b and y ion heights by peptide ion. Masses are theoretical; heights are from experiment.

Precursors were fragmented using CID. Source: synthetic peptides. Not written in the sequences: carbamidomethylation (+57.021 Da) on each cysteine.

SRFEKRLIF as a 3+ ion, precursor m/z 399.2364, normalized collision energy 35
  mz=166.086, intensity=4099, ion=y1
  mz=244.140, intensity=200, ion=b2
  mz=279.170, intensity=200, ion=y2
  mz=338.729, intensity=3501, ion=y5(2+)
  mz=391.209, intensity=400, ion=b3
  mz=392.254, intensity=100, ion=y3
  mz=402.727, intensity=500, ion=b6(2+)
  mz=459.269, intensity=2400, ion=b7(2+)
  mz=476.784, intensity=400, ion=y7(2+)
  mz=515.811, intensity=9999, ion=b8(2+)
  mz=520.251, intensity=2199, ion=b4
  mz=548.355, intensity=400, ion=y4
  mz=676.450, intensity=100, ion=y5

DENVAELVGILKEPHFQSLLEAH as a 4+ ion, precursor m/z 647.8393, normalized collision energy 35
  mz=245.077, intensity=1290, ion=b2
  mz=458.188, intensity=1936, ion=b4
  mz=589.801, intensity=4194, ion=y10(2+)
  mz=606.668, intensity=645, ion=y16(3+)
  mz=654.323, intensity=323, ion=y11(2+)
  mz=705.877, intensity=645, ion=b13(2+)
  mz=718.370, intensity=323, ion=y12(2+)
  mz=745.067, intensity=9999, ion=b20(3+)
  mz=774.912, intensity=968, ion=y13(2+)
  mz=859.965, intensity=1612, ion=y15(2+)
  mz=909.499, intensity=645, ion=y16(2+)
  mz=944.484, intensity=323, ion=y8

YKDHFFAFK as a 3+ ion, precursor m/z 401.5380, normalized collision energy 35
  mz=147.113, intensity=1200, ion=y1
  mz=256.647, intensity=300, ion=y4(2+)
  mz=272.629, intensity=2099, ion=b4(2+)
  mz=292.166, intensity=800, ion=b2
  mz=294.181, intensity=1100, ion=y2
  mz=330.181, intensity=7001, ion=y5(2+)
  mz=346.164, intensity=5000, ion=b5(2+)
  mz=365.218, intensity=5297, ion=y3
  mz=407.193, intensity=200, ion=b3
  mz=419.698, intensity=2199, ion=b6(2+)
  mz=455.216, intensity=2199, ion=b7(2+)
  mz=456.224, intensity=7900, ion=y7(2+)
  mz=512.287, intensity=9999, ion=y4
  mz=520.272, intensity=5698, ion=y8(2+)
  mz=528.751, intensity=4599, ion=b8(2+)
  mz=544.251, intensity=4299, ion=b4
  mz=659.355, intensity=3501, ion=y5
  mz=691.320, intensity=400, ion=b5
  mz=796.414, intensity=200, ion=y6
  mz=838.388, intensity=200, ion=b6
  mz=909.425, intensity=500, ion=b7
  mz=911.441, intensity=300, ion=y7

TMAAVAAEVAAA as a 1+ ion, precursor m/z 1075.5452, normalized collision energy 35
  mz=616.312, intensity=300, ion=b7
  mz=745.355, intensity=1300, ion=b8
  mz=844.423, intensity=3000, ion=b9
  mz=915.460, intensity=4599, ion=b10
  mz=986.498, intensity=9999, ion=b11

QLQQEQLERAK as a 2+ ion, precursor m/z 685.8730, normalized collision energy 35
  mz=218.150, intensity=685, ion=y2
  mz=242.150, intensity=1369, ion=b2
  mz=308.692, intensity=274, ion=y5(2+)
  mz=370.208, intensity=2054, ion=b3
  mz=372.722, intensity=548, ion=y6(2+)
  mz=374.251, intensity=6025, ion=y3
  mz=437.243, intensity=274, ion=y7(2+)
  mz=498.267, intensity=959, ion=b4
  mz=501.272, intensity=959, ion=y8(2+)
  mz=503.294, intensity=3972, ion=y4
  mz=565.302, intensity=5205, ion=y9(2+)
  mz=577.302, intensity=1644, ion=b9(2+)
  mz=612.820, intensity=9999, ion=b10(2+)
  mz=616.378, intensity=4658, ion=y5
  mz=621.844, intensity=4794, ion=y10(2+)
  mz=627.310, intensity=2602, ion=b5
  mz=744.436, intensity=6025, ion=y6
  mz=755.368, intensity=685, ion=b6
  mz=868.452, intensity=822, ion=b7
  mz=873.479, intensity=4931, ion=y7
  mz=997.495, intensity=1918, ion=b8
  mz=1001.537, intensity=6161, ion=y8
  mz=1129.596, intensity=5341, ion=y9
  mz=1153.596, intensity=1918, ion=b9
  mz=1224.633, intensity=2192, ion=b10
  mz=1242.680, intensity=959, ion=y10

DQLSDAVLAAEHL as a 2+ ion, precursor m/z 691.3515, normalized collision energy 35
  mz=244.093, intensity=2900, ion=b2
  mz=269.161, intensity=1000, ion=y2
  mz=327.184, intensity=100, ion=y6(2+)
  mz=357.177, intensity=1899, ion=b3
  mz=376.719, intensity=300, ion=y7(2+)
  mz=398.203, intensity=1400, ion=y3
  mz=412.237, intensity=200, ion=y8(2+)
  mz=444.209, intensity=1000, ion=b4
  mz=469.241, intensity=9101, ion=y4
  mz=513.267, intensity=300, ion=y10(2+)
  mz=540.278, intensity=9398, ion=y5
  mz=559.236, intensity=1800, ion=b5
  mz=569.809, intensity=1100, ion=y11(2+)
  mz=625.804, intensity=6098, ion=b12(2+)
  mz=630.273, intensity=2500, ion=b6
  mz=633.838, intensity=900, ion=y12(2+)
  mz=653.362, intensity=9999, ion=y6
  mz=729.341, intensity=5400, ion=b7
  mz=752.430, intensity=3899, ion=y7
  mz=823.467, intensity=2600, ion=y8
  mz=842.425, intensity=6699, ion=b8
  mz=913.463, intensity=9198, ion=b9
  mz=938.494, intensity=3401, ion=y9
  mz=984.500, intensity=1999, ion=b10
  mz=1025.526, intensity=8300, ion=y10
  mz=1113.542, intensity=1100, ion=b11
  mz=1138.610, intensity=5097, ion=y11
  mz=1250.601, intensity=200, ion=b12

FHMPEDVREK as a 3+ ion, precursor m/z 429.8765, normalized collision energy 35
  mz=147.113, intensity=400, ion=y1
  mz=257.118, intensity=600, ion=b4(2+)
  mz=266.166, intensity=9999, ion=y4(2+)
  mz=276.155, intensity=200, ion=y2
  mz=285.135, intensity=3501, ion=b2
  mz=321.639, intensity=300, ion=b5(2+)
  mz=323.680, intensity=1300, ion=y5(2+)
  mz=379.152, intensity=400, ion=b6(2+)
  mz=388.201, intensity=400, ion=y6(2+)
  mz=416.175, intensity=1899, ion=b3
  mz=436.727, intensity=1200, ion=y7(2+)
  mz=502.247, intensity=9901, ion=y8(2+)
  mz=506.737, intensity=300, ion=b8(2+)
  mz=513.228, intensity=200, ion=b4
  mz=531.325, intensity=500, ion=y4
  mz=570.777, intensity=2600, ion=y9(2+)
  mz=642.270, intensity=400, ion=b5
  mz=646.352, intensity=600, ion=y5
  mz=757.297, intensity=2800, ion=b6
  mz=775.394, intensity=200, ion=y6
  mz=872.447, intensity=400, ion=y7

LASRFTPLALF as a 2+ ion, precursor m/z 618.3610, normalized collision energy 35
  mz=279.170, intensity=600, ion=y2
  mz=443.761, intensity=200, ion=b8(2+)
  mz=479.279, intensity=3000, ion=b9(2+)
  mz=526.300, intensity=1700, ion=y9(2+)
  mz=535.821, intensity=9999, ion=b10(2+)
  mz=560.344, intensity=1200, ion=y5
  mz=561.819, intensity=400, ion=y10(2+)
  mz=575.330, intensity=300, ion=b5
  mz=676.378, intensity=1300, ion=b6
  mz=886.515, intensity=600, ion=b8
  mz=957.552, intensity=2800, ion=b9
  mz=1070.636, intensity=400, ion=b10

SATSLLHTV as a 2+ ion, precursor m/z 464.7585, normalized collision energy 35
  mz=159.076, intensity=2441, ion=b2
  mz=219.134, intensity=1976, ion=y2
  mz=235.142, intensity=814, ion=y4(2+)
  mz=260.124, intensity=2209, ion=b3
  mz=291.684, intensity=116, ion=y5(2+)
  mz=335.200, intensity=465, ion=y6(2+)
  mz=347.156, intensity=930, ion=b4
  mz=355.695, intensity=116, ion=b7(2+)
  mz=356.193, intensity=5000, ion=y3
  mz=385.724, intensity=9301, ion=y7(2+)
  mz=406.219, intensity=7558, ion=b8(2+)
  mz=421.243, intensity=349, ion=y8(2+)
  mz=469.277, intensity=4419, ion=y4
  mz=573.324, intensity=2558, ion=b6
  mz=582.361, intensity=3139, ion=y5
  mz=669.393, intensity=5346, ion=y6
  mz=710.383, intensity=2790, ion=b7
  mz=770.441, intensity=9999, ion=y7
  mz=811.431, intensity=1047, ion=b8

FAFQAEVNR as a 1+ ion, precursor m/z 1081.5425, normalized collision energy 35
  mz=366.181, intensity=1000, ion=b3
  mz=388.230, intensity=9999, ion=y3
  mz=494.240, intensity=2700, ion=b4
  mz=517.273, intensity=2800, ion=y4
  mz=565.277, intensity=6000, ion=b5
  mz=588.310, intensity=5200, ion=y5
  mz=694.320, intensity=8798, ion=b6
  mz=716.369, intensity=5297, ion=y6
  mz=793.388, intensity=9301, ion=b7
  mz=863.437, intensity=8300, ion=y7
  mz=907.431, intensity=3300, ion=b8
  mz=934.474, intensity=5097, ion=y8